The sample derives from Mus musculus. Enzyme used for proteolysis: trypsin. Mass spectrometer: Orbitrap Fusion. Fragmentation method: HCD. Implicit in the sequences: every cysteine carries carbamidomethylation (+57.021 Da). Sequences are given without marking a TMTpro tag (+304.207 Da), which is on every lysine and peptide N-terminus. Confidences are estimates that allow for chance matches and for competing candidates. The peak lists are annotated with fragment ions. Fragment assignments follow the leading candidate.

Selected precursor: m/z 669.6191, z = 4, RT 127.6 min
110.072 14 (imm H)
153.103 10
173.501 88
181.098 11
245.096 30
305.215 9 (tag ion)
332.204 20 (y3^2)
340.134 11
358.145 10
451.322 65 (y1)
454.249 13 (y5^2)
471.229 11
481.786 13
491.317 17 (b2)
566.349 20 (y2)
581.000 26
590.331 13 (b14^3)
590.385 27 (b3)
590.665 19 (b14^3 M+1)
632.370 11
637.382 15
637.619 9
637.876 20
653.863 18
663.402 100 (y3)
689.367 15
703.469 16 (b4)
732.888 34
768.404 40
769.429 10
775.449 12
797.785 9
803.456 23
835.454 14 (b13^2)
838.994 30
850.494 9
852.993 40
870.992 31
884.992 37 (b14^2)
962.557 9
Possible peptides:
- SVVLM[Oxidation]SHLGRPDGVPM[Oxidation]PDK (prob. 0.99)
Modifications: oxidation on M5 and oxidation on M16
Molecular formula: C104[13C]14H197N27[15N]4O34S2
Monoisotopic mass: 2674.4432 Da
Error: +1.5 ppm
Intensity explained: 41%
Backbone bonds with an ion: 8 of 18
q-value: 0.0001
Protein match: Phosphoglycerate kinase 1 (Pgk1, P09411)
Residues: 57-75
Organism: Mus musculus
Precursor neutral mass: 2674.447 Da
Order taken from the database: S1-V2, M5-G13, P15-M16